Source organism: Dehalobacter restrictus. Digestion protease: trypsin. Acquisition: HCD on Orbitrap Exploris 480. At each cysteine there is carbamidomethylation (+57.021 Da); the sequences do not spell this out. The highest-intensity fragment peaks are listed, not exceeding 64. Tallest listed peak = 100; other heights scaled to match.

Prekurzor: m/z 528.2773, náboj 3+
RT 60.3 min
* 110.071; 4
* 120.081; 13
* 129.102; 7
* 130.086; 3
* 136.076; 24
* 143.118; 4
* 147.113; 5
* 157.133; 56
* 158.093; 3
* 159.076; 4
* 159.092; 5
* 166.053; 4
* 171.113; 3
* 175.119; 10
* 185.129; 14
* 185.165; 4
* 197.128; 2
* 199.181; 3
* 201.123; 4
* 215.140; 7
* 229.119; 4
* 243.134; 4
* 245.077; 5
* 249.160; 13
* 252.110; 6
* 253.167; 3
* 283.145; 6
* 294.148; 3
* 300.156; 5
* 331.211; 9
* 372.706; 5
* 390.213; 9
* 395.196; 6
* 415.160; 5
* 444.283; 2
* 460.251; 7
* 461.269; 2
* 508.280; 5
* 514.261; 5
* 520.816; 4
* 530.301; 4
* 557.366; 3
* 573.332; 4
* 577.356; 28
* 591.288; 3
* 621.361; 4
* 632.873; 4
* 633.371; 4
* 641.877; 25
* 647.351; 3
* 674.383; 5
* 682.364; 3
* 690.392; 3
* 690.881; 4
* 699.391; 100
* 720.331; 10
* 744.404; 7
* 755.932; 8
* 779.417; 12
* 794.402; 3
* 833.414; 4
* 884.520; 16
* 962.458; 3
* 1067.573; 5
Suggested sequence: NHPELELELITM(ox)K (90%)
Modified residues: oxidation on M12
Order not shown by the fragments: N1-H2, P3-L5
Fragment ions: 110.071 (H immonium); 129.102 (y1-H2O); 130.086 (y1-NH3); 147.113 (y1); 252.110 (b2); 294.148 (y2); 395.196 (y3); 444.283 (y4-CH4SO); 508.280 (y4); 557.366 (y5-CH4SO); 591.288 (b5); 621.361 (y5); 720.331 (b6); 833.414 (b7); 962.458 (b8)
Apparently also in the isolation window: ALDEIRPITIEVGR/3 at m/z 527.97, with 175.119 (y1); 185.129 (b2); 300.156 (b3); 331.211 (y3); 460.251 (y4); 573.332 (y5); 674.383 (y6); 884.520 (y8)